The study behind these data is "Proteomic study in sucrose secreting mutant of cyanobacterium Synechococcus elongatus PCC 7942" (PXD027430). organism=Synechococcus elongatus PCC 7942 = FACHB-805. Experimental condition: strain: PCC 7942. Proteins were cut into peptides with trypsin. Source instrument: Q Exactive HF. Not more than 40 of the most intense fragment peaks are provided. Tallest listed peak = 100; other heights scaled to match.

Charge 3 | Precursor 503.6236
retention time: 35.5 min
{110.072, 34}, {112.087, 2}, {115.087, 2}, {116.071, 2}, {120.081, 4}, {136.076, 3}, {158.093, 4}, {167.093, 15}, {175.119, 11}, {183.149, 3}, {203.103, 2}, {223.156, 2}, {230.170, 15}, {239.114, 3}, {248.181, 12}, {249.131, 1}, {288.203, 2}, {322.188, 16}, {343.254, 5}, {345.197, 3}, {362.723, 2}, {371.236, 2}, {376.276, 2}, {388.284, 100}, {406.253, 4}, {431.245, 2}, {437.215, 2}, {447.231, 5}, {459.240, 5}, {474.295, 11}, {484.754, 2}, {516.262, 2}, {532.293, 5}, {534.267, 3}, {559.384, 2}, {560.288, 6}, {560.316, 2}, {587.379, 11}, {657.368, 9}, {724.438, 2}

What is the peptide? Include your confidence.
- (tmt)-IMIHQPLGGTGR - 99%

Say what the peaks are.
| m/z | ion |
|---|---|
| 110.072 | Imm-H |
| 112.087 | Imm-R-NH3 |
| 158.093 | y1-NH3 |
| 175.119 | y1 |
| 230.170 | intact tag |
| 343.254 | b1 |
| 362.723 | b4^2 |
| 447.231 | y5 |
| 474.295 | b2 |
| 559.384 | a3 |
| 560.316 | y6 |
| 587.379 | b3 |
| 657.368 | y7 |
| 724.438 | b4 |

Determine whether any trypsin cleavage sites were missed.
Count: 0.

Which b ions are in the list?
b1, b2, b3 and b4.

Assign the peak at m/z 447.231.
The signal at m/z 447.231 corresponds to y5, namely the last 5 residues (GGTGR), charge 1+.